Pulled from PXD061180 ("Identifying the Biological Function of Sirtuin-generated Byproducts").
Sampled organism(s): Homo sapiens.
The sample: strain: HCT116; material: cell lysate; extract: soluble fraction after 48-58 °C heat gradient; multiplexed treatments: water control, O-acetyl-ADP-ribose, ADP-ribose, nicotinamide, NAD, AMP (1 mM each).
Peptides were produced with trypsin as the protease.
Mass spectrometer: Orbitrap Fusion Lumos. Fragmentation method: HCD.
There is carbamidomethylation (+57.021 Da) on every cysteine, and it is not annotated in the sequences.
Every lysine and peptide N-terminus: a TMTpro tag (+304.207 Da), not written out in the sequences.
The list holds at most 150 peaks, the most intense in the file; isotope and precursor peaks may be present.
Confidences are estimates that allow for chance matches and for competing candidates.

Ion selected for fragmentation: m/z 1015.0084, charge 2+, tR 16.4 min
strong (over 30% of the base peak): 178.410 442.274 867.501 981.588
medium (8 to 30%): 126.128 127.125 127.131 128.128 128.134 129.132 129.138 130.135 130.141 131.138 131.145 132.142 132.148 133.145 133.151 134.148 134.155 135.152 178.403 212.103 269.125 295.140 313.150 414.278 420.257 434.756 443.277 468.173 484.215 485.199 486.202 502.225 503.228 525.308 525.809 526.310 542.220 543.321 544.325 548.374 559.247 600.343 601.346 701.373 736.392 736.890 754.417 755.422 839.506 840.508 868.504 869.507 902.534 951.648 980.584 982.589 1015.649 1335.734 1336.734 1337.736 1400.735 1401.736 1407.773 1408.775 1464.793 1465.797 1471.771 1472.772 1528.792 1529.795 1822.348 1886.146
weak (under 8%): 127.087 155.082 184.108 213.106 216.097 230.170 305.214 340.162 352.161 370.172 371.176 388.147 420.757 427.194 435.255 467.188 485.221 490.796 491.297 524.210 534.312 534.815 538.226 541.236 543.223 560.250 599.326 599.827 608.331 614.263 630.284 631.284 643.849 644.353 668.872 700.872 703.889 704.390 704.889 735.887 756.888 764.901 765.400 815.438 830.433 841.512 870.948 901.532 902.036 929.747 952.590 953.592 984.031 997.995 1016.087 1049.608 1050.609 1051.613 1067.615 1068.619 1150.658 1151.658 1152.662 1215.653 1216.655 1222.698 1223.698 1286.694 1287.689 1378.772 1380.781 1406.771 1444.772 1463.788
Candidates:
#1 HTGPGILSM(+15.99)ANAGPNTNG: almost certain
Modifications: oxidation on M9 | Intensity explained: 57% | Backbone bonds with an ion: 10 of 17 | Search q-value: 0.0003 | Protein match: Peptidyl-prolyl cis-trans isomerase A (PPIA, P62937) | Protein positions: 92-109 | Observed mass: 2028.002 Da | Order not shown by the fragments: P4-G5, M9-N11, P14-G18
Marked peaks:
442.27  b_1
981.59  b_7 isotope
867.50  b_6
868.50  b_6 isotope
980.58  b_7
502.23  y_5
212.10  int GPG
839.51  a_6
543.32  b_2
600.34  b_3
982.59  b_7 2nd isotope
130.14  reporter ion
132.14  reporter ion
1336.73  b_11-CH4SO isotope
485.20  y_5-NH3
313.15  int PNT
126.13  reporter ion
132.15  reporter ion
130.14  reporter ion
135.15  reporter ion
129.14  reporter ion
559.25  y_6
840.51  a_6 isotope
1337.74  b_11-CH4SO 2nd isotope
127.13  reporter ion
131.14  reporter ion
133.15  reporter ion
869.51  b_6 2nd isotope
484.22  y_5-H2O
414.28  a_1
128.13  reporter ion
542.22  y_6-NH3
503.23  y_5 isotope
129.13  reporter ion
1335.73  b_11-CH4SO
134.16  reporter ion
754.42  b_5
525.31  b_2-H2O
128.13  reporter ion
133.15  reporter ion
127.13  reporter ion
131.15  reporter ion
755.42  b_5 isotope
295.14  int PNT-H2O
134.15  reporter ion
269.13  int GPN
601.35  b_3 isotope
443.28  b_1 isotope
486.20  y_5-NH3 isotope
544.33  b_2 isotope
1406.77  b_12-CH4SO
1068.62  b_8 isotope
1050.61  b_8-H2O isotope
560.25  y_6 isotope
1067.62  b_8
1049.61  b_8-H2O
370.17  int GPNT
305.21  intact tag
630.28  y_7
427.19  int PNTN
841.51  a_6 2nd isotope
340.16  int NAGP
735.89  b_12^2
1051.61  b_8-H2O 2nd isotope
485.22  y_5-H2O isotope
1151.66  b_9-CH4SO isotope
388.15  y_4-NH3
543.22  y_6-NH3 isotope
1150.66  b_9-CH4SO
1152.66  b_9-CH4SO 2nd isotope
1463.79  b_13-CH4SO
952.59  a_7
953.59  a_7 isotope
541.24  y_6-H2O
213.11  int GPG isotope
631.28  y_7 isotope